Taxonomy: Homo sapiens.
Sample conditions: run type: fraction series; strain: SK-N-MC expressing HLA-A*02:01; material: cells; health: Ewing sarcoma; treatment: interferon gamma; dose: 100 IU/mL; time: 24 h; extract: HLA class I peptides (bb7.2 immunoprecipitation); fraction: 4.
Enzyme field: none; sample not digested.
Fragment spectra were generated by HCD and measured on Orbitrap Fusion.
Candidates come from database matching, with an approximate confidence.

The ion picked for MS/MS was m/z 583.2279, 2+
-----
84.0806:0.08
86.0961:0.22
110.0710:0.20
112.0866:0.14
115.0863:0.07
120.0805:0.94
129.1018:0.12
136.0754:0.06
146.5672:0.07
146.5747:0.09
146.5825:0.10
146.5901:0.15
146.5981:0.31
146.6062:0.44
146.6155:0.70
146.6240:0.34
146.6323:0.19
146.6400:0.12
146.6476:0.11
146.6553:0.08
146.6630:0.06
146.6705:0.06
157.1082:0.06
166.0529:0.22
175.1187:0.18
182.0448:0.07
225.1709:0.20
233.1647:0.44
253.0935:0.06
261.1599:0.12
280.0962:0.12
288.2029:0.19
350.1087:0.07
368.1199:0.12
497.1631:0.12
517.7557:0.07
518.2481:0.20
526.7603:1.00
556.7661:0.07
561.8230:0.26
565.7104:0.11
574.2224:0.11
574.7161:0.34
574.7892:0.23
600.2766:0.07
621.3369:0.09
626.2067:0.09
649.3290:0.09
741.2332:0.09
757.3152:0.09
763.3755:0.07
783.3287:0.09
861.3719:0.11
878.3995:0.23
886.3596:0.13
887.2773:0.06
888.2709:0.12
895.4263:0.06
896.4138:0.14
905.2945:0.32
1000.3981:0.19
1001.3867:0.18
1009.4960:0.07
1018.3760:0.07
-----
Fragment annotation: {"166.0529": "y1 +M(ox)", "280.0962": "y2 +N", "905.2945": "y7", "1018.3760": "y8 +L", "261.1599": "b2 +FL", "757.3152": "b6", "886.3596": "b7 +E", "1000.3981": "b8 +N", "887.2773": "y7-H2O", "888.2709": "y7-NH3", "233.1647": "a2", "574.2224": "parent-H2O^2+", "574.7161": "parent-NH3^2+", "368.1199": "int. DDH", "497.1631": "int. DDHE", "86.0961": "immonium L/I", "110.0710": "immonium H", "120.0805": "immonium F"}
Leading candidate: FLDDHEENM(ox)
Certainty: 0.99
Other candidates: none
Chemical formula: C48H68N12O20S; Precursor mass error: +1.6 ppm; Protein: Scavenger receptor class A member 3 (SCARA3, Q6AZY7); Position in protein: 317-325; Neutral mass: 1164.441 Da
Looks chimeric with: RLYSENDRL (2+, m/z 583.30): y2 288.2029, b5 649.3290, b6 763.3755, b7 878.3995, y7 896.4138, y8 1009.4960